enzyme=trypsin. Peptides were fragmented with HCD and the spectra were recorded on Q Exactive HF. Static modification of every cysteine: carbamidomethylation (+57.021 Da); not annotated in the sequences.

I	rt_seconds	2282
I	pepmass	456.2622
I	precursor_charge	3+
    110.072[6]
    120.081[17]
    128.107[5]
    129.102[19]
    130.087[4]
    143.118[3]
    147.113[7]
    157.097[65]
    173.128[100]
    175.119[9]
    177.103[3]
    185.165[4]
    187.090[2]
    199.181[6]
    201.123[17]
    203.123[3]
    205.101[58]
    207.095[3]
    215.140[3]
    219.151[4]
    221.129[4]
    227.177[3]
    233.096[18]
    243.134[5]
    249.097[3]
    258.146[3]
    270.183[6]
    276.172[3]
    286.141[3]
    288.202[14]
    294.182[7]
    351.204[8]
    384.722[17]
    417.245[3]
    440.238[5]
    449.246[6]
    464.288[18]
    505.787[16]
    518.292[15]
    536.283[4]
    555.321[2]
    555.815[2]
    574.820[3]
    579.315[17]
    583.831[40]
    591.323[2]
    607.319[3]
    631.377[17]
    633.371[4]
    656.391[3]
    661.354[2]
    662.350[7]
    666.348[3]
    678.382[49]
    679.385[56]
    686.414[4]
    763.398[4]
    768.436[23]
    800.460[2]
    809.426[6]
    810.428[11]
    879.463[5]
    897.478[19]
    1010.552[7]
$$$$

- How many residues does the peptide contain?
  Residue count: 12.

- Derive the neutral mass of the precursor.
  Neutral mass = 3 × (m/z − 1.00728) = 1365.765 Da.

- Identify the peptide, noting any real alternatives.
  TVGVIEHLTEIR
Estimated probability: 0.99

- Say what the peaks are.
  175.12 y1+; 288.20 y2+; 417.25 y3+; 518.29 y4+; 631.38 y5+; 768.44 y6+; 384.72 y6++; 897.48 y7+; 449.25 y7++; 1010.55 y8+; 505.79 y8++; 555.32 y9++; 583.83 y10++; 633.37 y11++; 201.12 b2+; 258.15 b3+; 879.46 y7-H2O+; 440.24 y7-H2O++; 574.82 y10-H2O++; 173.13 a2+; 129.10 internal-VG-CO; 157.10 internal-VG; 215.14 internal-LT; 243.13 internal-IE; 270.18 internal-GVI; 110.07 imm(H)
Likely also present: TMVDLGFK, charge 2, m/z 455.74; its peaks: 147.11 y1+; 233.10 b2+; 294.18 y2+; 351.20 y3+; 464.29 y4+; 579.32 y5+; 678.38 y6+; 809.43 y7+